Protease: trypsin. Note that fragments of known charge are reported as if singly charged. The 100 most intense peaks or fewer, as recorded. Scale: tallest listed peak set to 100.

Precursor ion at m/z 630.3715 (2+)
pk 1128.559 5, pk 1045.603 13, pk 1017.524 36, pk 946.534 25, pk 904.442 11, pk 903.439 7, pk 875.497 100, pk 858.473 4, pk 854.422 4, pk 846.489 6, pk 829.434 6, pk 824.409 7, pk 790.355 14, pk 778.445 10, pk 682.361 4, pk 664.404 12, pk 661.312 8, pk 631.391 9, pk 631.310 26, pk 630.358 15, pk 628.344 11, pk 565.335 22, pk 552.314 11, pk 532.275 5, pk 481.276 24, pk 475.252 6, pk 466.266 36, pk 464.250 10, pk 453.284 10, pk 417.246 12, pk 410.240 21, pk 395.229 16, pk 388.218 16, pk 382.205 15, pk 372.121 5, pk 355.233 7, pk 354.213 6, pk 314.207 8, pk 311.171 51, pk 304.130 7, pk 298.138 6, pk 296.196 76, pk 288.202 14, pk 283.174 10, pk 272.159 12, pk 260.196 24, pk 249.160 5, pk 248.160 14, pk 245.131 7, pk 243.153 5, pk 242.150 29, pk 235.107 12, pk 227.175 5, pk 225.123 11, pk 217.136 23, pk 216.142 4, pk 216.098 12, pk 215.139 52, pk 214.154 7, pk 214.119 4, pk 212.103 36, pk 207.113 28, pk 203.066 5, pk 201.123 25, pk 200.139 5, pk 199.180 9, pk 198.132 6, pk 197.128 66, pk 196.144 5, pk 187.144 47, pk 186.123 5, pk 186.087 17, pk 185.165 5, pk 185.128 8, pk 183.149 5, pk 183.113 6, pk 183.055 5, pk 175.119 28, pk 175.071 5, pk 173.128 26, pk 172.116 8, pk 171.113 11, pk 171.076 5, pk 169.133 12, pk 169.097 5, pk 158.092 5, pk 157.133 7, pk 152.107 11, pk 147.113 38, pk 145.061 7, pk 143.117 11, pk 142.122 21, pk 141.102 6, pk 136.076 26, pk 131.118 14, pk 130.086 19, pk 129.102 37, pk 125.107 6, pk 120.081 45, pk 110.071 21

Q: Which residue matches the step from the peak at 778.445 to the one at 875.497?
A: They sit 97.052 apart, and that matches proline (P) (residue mass 97.053).

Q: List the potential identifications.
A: LTVAPNVVAFTK
Confidence: confident
Close rivals: none

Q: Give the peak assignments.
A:
  875.497 y8
  296.196 b3-H2O
  197.128 b2-H2O
  215.139 b2
  311.171 PNV internal
  187.144 a2
  120.081 imm. F
  147.113 y1
  129.102 y1-H2O
  466.266 y4
  946.534 y9
  481.276 PNVVA internal
  565.335 y5
  410.240 PNVV internal
  130.086 y1-NH3
  395.229 y3
  382.205 VAPN internal
  248.160 y2
  1045.603 y10
  417.246 VVAF internal
  272.159 TVA internal
  664.404 y6
  628.344 PNVVAF internal
  778.445 y7
  314.207 b3
  198.132 b2-H2O isotope
  858.473 y8-NH3
  216.142 b2 isotope

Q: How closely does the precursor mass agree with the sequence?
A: The theoretical value, m/z 630.3715, yields a relative error of -0.1 ppm.

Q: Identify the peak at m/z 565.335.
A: The peak at m/z 565.335 is y5: the last 5 residues (VAFTK), charge 1+.

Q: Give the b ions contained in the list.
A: b2 and b3.

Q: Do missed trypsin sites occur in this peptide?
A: No site was missed.